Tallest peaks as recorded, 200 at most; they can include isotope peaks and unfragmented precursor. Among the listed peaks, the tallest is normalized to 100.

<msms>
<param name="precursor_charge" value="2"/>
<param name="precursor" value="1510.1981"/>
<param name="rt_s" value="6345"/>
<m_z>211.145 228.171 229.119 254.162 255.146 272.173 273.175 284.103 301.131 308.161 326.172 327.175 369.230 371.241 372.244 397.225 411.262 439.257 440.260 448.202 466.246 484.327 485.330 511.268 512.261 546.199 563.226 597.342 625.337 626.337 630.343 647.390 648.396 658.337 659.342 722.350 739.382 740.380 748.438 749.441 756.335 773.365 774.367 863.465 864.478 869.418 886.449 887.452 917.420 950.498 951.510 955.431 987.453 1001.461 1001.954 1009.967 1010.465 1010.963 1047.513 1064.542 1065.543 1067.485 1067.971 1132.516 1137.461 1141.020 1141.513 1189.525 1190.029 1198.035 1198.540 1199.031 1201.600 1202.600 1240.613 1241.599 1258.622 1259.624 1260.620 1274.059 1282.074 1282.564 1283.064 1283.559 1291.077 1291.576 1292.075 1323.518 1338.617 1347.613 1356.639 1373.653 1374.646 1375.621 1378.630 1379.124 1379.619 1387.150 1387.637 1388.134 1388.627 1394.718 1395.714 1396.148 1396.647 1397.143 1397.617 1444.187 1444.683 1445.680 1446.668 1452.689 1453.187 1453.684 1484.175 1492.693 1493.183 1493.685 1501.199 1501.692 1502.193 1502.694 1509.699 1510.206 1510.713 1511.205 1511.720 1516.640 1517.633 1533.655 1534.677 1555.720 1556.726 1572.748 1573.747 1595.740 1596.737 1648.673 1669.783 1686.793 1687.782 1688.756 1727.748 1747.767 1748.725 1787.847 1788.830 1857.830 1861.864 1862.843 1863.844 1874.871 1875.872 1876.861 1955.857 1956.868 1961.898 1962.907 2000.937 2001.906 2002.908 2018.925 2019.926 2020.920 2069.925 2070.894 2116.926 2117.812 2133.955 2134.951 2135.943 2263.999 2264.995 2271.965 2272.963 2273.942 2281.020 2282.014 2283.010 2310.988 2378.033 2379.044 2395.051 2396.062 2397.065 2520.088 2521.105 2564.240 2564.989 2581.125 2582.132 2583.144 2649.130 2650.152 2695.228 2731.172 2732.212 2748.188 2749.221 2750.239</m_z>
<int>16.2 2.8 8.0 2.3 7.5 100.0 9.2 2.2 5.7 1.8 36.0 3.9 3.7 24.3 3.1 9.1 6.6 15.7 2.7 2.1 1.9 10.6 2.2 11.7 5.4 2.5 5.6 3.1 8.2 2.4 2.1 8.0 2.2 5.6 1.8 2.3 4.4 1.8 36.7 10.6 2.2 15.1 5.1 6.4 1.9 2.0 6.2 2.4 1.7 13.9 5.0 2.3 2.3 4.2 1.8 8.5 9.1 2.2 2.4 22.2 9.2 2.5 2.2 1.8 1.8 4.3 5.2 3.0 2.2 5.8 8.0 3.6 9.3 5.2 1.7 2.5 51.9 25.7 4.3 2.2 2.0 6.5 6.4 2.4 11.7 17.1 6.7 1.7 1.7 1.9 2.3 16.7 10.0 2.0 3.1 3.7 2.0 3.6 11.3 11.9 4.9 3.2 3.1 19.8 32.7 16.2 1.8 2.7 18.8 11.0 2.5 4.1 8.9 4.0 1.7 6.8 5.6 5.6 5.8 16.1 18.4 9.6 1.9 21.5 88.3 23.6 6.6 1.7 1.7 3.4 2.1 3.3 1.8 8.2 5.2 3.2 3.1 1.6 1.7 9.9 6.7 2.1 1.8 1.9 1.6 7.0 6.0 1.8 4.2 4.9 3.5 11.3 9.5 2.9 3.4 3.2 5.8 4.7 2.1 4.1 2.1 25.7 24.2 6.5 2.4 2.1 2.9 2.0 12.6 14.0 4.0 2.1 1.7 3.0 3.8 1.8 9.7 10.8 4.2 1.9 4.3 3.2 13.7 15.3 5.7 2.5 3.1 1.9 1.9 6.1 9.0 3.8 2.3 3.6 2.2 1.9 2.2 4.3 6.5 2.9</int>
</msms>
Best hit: DLPIWNFDGSSTNQADGHNSDTYLVPR 0.99
Modified residues: none
Molecular formula: C131H191N37O46
Theoretical neutral mass: 3018.3744 Da
Precursor mass error: +2.4 ppm
Intensity explained: 79%
Residues the ladder does not order: P26-R27
Annotation: 211.145 is internal-LP; 229.119 is b2; 254.162 is y2-H2O; 255.146 is y2-NH3; 272.173 is y2; 273.175 is y2 13C; 301.131 is internal-WN; 308.161 is b3-H2O; 326.172 is b3; 327.175 is b3 13C; 371.241 is y3; 372.244 is y3 13C; 397.225 is internal-PIW; 411.262 is a4; 439.257 is b4; 440.260 is b4 13C; 448.202 is internal-WNF; 484.327 is y4; 485.330 is y4 13C; 511.268 is internal-PIWN; 563.226 is internal-WNFD; 597.342 is a5; 625.337 is b5; 626.337 is b5 13C; 647.390 is y5; 648.396 is y5 13C; 658.337 is internal-PIWNF; 659.342 is internal-PIWNF 13C; 722.350 is b6-NH3; 739.382 is b6; 740.380 is b6 13C; 748.438 is y6; 749.441 is y6 13C; 773.365 is internal-PIWNFD; 774.367 is internal-PIWNFD 13C; 863.465 is y7; 869.418 is b7-NH3; 886.449 is b7; 887.452 is b7 13C; 950.498 is y8; 1009.967 is y19^2; 1010.465 is y19^2 13C; 1010.963 is y19^2 13C2; 1047.513 is y9-NH3; 1064.542 is y9; 1065.543 is y9 13C; 1067.485 is y20^2; 1141.020 is y21^2; 1141.513 is y21^2 13C; 1189.525 is y22-NH3^2; 1190.029 is y22-NH3^2 13C; 1198.035 is y22^2; 1198.540 is y22^2 13C; 1201.600 is y10; 1202.600 is y10 13C; 1240.613 is y11-H2O; 1241.599 is y11-NH3; 1258.622 is y11; 1259.624 is y11 13C; 1260.620 is y11 13C2; 1282.074 is y23-H2O^2; 1282.564 is y23-NH3^2; 1283.064 is y23-NH3^2 13C; 1283.559 is y23-NH3^2 13C2; 1291.077 is y23^2; 1291.576 is y23^2 13C; 1292.075 is y23^2 13C2; 1338.617 is y24-H2O^2; 1347.613 is y24^2; 1373.653 is y12; 1374.646 is y12 13C; 1387.150 is y25-H2O^2; 1387.637 is y25-NH3^2; 1388.134 is y25-NH3^2 13C; 1388.627 is y25-NH3^2 13C2; 1396.148 is y25^2; 1396.647 is y25^2 13C; 1397.143 is y25^2 13C2; 1444.683 is y13; 1445.680 is y13 13C; 1452.689 is y26^2; 1453.187 is y26^2 13C; 1453.684 is y26^2 13C2; 1501.199 is prec-H2O^2; 1501.692 is prec-NH3^2; 1502.193 is prec-NH3^2 13C; 1502.694 is prec-NH3^2 13C2; 1510.206 is prec^2; 1555.720 is y14-NH3; 1556.726 is y14-NH3 13C; 1572.748 is y14; 1573.747 is y14 13C; 1686.793 is y15; 1687.782 is y15 13C; 1787.847 is y16; 1857.830 is y17-NH3; 1874.871 is y17; 1875.872 is y17 13C; 1876.861 is y17 13C2; 1955.857 is b18; 1956.868 is b18 13C; 1961.898 is y18; 1962.907 is y18 13C; 2001.906 is y19-NH3; 2002.908 is y19-NH3 13C; 2018.925 is y19; 2019.926 is y19 13C; 2020.920 is y19 13C2; 2116.926 is y20-NH3; 2133.955 is y20; 2134.951 is y20 13C; 2135.943 is y20 13C2; 2263.999 is y21-NH3; 2264.995 is y21-NH3 13C; 2271.965 is b21; 2272.963 is b21 13C; 2281.020 is y21; 2282.014 is y21 13C; 2283.010 is y21 13C2; 2378.033 is y22-NH3; 2379.044 is y22-NH3 13C; 2395.051 is y22; 2396.062 is y22 13C; 2397.065 is y22 13C2; 2581.125 is y23; 2582.132 is y23 13C; 2583.144 is y23 13C2

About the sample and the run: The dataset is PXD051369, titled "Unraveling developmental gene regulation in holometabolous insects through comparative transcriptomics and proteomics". This sample is of Bombyx mori origin. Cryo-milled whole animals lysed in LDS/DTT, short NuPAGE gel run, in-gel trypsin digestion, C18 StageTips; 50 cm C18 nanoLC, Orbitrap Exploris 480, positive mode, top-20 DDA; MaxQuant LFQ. Sample conditions: material: whole animal; time: pupa, day 3 post-pupation; stage: pupa. The proteins were cleaved with trypsin. Measured on Orbitrap Exploris 480 (HCD).